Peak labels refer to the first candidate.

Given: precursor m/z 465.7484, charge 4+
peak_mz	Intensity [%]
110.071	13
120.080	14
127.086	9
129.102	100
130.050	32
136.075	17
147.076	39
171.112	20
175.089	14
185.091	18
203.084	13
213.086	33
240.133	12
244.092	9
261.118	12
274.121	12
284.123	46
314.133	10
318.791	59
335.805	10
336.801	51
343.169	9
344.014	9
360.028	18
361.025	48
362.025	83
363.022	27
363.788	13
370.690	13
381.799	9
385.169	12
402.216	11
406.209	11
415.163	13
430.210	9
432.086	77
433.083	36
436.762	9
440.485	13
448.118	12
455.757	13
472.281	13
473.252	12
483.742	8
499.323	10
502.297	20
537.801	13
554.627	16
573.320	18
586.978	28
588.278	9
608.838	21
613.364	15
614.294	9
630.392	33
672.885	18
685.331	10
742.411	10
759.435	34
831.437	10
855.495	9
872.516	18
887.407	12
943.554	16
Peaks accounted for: 147.076 -> y1+ +Q, 261.118 -> y2+ +N, 502.297 -> y4+ +KL, 630.392 -> y5+ +K, 759.435 -> y6+ +E, 872.516 -> y7+ +L, 436.762 -> y7++, 943.554 -> y8+ +A, 472.281 -> y8++, 537.801 -> y9++ +M, 573.320 -> y10++ +A, 608.838 -> y11++ +A, 672.885 -> y12++ +K, 831.437 -> y15++ +DAM, 554.627 -> y15+++, 586.978 -> y16+++ +P, 440.485 -> y16++++, 314.133 -> b3+ +TPD, 385.169 -> b4+ +A, 130.050 -> y1-NH3+, 244.092 -> y2-NH3+, 613.364 -> y5-NH3+, 742.411 -> y6-NH3+, 855.495 -> y7-NH3+, 171.112 -> a2+, 274.121 -> AAM internal, 284.123 -> PDA internal, 402.216 -> AMKA internal, 415.163 -> PDAM internal, 499.323 -> LEKK internal, 614.294 -> PDAMKA internal
Assignment: TPDAMKAAMALEKKLNQ
Confidence: 99%
Molecular formula: C79H138N22O25S2; Monoisotopic mass: 1858.9645 Da; Matched intensity: 41%; Backbone bonds with an ion: 15 of 16; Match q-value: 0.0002; Neutral mass: 1858.964 Da

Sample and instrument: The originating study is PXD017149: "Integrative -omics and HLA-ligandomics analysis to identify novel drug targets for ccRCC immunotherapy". Material from Homo sapiens was analysed. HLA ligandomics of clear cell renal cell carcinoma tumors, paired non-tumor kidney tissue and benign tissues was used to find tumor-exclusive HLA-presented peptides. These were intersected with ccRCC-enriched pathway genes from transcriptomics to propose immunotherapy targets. Experimental condition: material: tumor tissue; clinical group: clear cell renal cell carcinoma; extract: HLA class II peptides (Tü39 and L243 immunoprecipitation). The peptides were analyzed without enzymatic digestion. The instrument in this experiment was LTQ Orbitrap; ions were fragmented by HCD.